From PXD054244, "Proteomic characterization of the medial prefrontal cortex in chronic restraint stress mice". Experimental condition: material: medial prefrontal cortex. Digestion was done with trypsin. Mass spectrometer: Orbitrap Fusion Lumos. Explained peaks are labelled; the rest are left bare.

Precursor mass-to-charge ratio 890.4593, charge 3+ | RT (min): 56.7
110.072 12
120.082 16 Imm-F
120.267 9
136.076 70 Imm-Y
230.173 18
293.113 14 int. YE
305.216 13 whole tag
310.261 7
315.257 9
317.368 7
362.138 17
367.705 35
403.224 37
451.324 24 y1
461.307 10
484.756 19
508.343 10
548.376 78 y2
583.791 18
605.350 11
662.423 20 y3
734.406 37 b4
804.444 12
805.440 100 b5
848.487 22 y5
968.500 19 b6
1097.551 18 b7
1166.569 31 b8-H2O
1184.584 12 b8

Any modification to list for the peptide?
Yes, a TMTpro tag on the N-terminus and a TMTpro tag on K18.

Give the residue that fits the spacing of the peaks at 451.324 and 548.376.
They sit 97.052 apart, and that matches proline (P) (residue mass 97.053).

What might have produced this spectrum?
[TMTpro]-TAQEAYESVVEYFGENPK[TMTpro]
Posterior probability: 99%

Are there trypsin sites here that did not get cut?
None.

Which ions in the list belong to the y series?
y1, y2, y3 and y5.

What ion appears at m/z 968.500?
That's b6 at m/z 968.500, in other words the first 6 residues (TAQEAY), charge 1+.